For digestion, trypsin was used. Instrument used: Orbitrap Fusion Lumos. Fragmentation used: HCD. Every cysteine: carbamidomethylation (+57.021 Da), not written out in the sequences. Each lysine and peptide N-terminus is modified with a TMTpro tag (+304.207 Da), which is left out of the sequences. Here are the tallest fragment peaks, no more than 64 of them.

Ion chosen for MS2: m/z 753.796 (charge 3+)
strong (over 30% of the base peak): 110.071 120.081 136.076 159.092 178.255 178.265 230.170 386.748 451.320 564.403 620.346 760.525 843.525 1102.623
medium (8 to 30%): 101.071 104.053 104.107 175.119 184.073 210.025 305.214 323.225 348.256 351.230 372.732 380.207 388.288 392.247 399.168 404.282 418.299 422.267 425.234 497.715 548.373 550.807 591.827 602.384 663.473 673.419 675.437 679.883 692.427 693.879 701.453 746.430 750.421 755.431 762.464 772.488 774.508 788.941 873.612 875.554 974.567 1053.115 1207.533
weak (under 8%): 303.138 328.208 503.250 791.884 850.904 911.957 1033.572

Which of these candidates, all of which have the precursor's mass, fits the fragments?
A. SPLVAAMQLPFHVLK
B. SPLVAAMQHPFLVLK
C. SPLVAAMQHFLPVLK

(C)
The matched b and y ions number 10 for A, 11 for B and 15 for C.

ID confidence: good
Labelled peaks:
  101.071 imm(Q)
  104.053 imm(M)
  110.071 imm(H)
  120.081 imm(F)
  305.214 tag ion
  392.247 b1+
  451.320 y1+
  564.403 y2+
  602.384 b3+
  620.346 b9++
  663.473 y3+
  693.879 b10++
  701.453 b4+
  750.421 b11++
  760.525 y4+
  772.488 b5+
  843.525 b6+
  873.612 y5+
  974.567 b7+
  1102.623 b8+